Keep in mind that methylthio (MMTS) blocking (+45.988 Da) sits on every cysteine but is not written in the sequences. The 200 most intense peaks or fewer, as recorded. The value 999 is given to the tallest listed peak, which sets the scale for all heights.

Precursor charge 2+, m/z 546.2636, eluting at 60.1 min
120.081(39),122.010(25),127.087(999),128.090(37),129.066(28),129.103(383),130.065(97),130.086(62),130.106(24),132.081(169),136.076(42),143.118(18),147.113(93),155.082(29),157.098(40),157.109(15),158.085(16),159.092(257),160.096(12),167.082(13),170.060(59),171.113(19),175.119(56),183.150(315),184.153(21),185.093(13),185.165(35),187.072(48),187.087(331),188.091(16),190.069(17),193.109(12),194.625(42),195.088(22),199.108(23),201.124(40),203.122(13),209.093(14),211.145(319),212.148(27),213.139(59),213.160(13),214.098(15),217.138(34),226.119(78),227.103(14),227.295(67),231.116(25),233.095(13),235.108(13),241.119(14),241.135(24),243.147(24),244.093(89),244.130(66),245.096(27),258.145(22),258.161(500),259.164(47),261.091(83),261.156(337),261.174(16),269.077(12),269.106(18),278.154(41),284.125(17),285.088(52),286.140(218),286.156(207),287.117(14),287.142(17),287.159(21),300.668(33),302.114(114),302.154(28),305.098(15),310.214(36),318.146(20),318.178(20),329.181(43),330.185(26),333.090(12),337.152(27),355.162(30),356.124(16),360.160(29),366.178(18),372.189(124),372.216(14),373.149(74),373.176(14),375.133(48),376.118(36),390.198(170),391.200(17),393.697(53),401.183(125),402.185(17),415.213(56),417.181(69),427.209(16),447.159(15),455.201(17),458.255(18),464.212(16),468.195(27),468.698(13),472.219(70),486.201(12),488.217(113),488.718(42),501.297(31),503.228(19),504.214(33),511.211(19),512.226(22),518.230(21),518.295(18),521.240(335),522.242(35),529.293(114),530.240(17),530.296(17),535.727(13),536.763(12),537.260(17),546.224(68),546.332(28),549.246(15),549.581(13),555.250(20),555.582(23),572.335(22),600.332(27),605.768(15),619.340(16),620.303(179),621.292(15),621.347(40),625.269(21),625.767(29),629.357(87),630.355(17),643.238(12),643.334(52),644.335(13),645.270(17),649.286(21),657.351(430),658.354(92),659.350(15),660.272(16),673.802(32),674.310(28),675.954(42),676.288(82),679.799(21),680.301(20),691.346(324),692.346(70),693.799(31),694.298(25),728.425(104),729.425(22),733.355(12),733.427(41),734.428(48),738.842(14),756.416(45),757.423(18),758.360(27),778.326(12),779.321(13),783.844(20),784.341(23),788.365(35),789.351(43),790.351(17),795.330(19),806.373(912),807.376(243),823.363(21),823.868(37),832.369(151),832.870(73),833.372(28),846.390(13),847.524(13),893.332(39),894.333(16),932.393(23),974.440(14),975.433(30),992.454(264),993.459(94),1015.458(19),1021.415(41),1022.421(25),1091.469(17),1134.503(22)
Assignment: VWDAVMENK
How sure: 0.99
Alternative assignments: none
Modified residues: none
Theoretical neutral mass: 1090.5117 Da
Mass error: +0.8 ppm
Explained intensity: 49%
Bonds covered: 8 of 8
Order taken from the database: none
Annotated peaks:
ion	m/z
y1-H2O	129.103
y1-NH3	130.086
y1-H2O iso1	130.106
int(AV-CO)	143.118
y1	147.113
imm(W)	159.092
imm(W) iso1	160.096
int(AV)	171.113
int(DA)	187.072
int(VM-CO)	203.122
int(VM)	231.116
int(ME-CO)	233.095
y2-H2O	243.147
int(EN)	244.093
y2-NH3	244.130
int(EN) iso1	245.096
a2	258.161
a2 iso1	259.164
int(ME)	261.091
y2	261.156
int(DAV)	286.140
b2	286.156
int(DAV) iso1	287.142
b2 iso1	287.159
int(WD)	302.114
int(AVM)	302.154
int(VME)	360.160
y3-H2O	372.189
int(WDA)	373.149
y3-NH3	373.176
int(MEN)	375.133
y3	390.198
y3 iso1	391.200
b3	401.183
b3 iso1	402.185
int(DAVM)	417.181
b4	472.219
y8-NH3(2+)	488.217
y8-NH3(2+) iso1	488.718
y4-H2O	503.228
y4-NH3	504.214
y4	521.240
y4 iso1	522.242
prec-H2O(2+)	537.260
y5	620.303
y6	691.346
y6 iso1	692.346
y7-H2O	788.365
y7-NH3	789.351
y7-NH3 iso1	790.351
y7	806.373
y7 iso1	807.376
y8-H2O	974.440
y8-NH3	975.433
y8	992.454
y8 iso1	993.459

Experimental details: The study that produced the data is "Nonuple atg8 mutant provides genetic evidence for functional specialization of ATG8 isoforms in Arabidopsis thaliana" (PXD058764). Taxonomy: Arabidopsis thaliana. The sample: strain: Col-0; material: seedlings, 7-day-old; extract: streptavidin pull-down of biotinylated proteins, on-bead trypsin digest. The protein sample was treated with trypsin for digestion. The instrument was Orbitrap Exploris 480, and the fragmentation method was HCD.